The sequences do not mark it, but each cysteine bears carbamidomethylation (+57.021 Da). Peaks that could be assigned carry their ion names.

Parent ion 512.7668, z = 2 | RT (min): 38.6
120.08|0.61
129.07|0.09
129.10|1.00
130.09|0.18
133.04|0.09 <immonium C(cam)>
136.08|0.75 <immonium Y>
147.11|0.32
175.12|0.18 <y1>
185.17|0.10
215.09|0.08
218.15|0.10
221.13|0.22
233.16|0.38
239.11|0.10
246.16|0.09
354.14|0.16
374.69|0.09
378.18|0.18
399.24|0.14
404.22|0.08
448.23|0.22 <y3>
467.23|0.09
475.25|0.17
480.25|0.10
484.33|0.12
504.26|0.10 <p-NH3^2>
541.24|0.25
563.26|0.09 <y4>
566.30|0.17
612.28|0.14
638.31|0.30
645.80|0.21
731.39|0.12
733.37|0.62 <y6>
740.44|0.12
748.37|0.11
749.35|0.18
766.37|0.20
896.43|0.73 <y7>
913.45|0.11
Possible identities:
#1 KYGLDICR (prob. 98%)
Formula: C44H73N13O13S; Theoretical neutral mass: 1023.5172 Da; Error: +1.8 ppm; Bond coverage: 5 of 7; From protein: 40S ribosomal protein S29 (RPS29, A0ABP0C6Z9); Neutral mass: 1023.519 Da

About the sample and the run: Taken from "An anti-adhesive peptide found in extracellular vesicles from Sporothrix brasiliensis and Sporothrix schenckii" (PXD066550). Source organism: Sporothrix sp. The sample was digested using trypsin. Acquisition: HCD on Orbitrap Exploris 480.